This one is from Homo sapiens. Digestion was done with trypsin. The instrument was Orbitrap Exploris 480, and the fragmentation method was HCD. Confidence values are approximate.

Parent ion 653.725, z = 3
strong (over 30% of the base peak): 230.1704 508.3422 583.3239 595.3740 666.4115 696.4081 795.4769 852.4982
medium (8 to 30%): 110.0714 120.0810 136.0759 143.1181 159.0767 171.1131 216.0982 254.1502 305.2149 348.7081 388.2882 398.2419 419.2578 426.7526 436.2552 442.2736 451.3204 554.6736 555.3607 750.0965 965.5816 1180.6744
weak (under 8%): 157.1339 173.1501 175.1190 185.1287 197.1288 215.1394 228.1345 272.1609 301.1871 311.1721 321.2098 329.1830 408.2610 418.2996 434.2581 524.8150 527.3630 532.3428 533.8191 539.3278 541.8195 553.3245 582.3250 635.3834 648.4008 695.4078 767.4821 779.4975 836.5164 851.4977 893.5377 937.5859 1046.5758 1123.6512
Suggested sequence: (+304.21)-MFLVGLTGGIASGK(+304.21)
How sure: 99%
Other possibilities: none found
Modified residues: a TMTpro tag on the N-terminus and a TMTpro tag on K14
Formula: C77[13C]14H153N17[15N]4O23S
Theoretical neutral mass: 1958.1520 Da
Protein's organism: Homo sapiens
Observed mass: 1958.153 Da
Assigned peaks: imm. F (120.0810), internal GL-CO (143.1181), internal IA-CO (157.1339), internal TG (159.0767), internal GL (171.1131), internal IA (185.1287), internal LT-H2O (197.1288), internal LT (215.1394), internal TGG (216.0982), internal GGI (228.1345), internal GLT-H2O (254.1502), internal GLT (272.1609), whole tag (305.2149), internal GLTG (329.1830), a1 (408.2610), b1 (436.2552), y1 (451.3204), y2 (508.3422), b2 (583.3239), y3 (595.3740), y4-H2O (648.4008), y4 (666.4115), b3 (696.4081), a4 (767.4821), y5 (779.4975), b4 (795.4769), y6 (836.5164), b5 (852.4982), y7 (893.5377), a6 (937.5859), b6 (965.5816), b8 (1123.6512), b9 (1180.6744)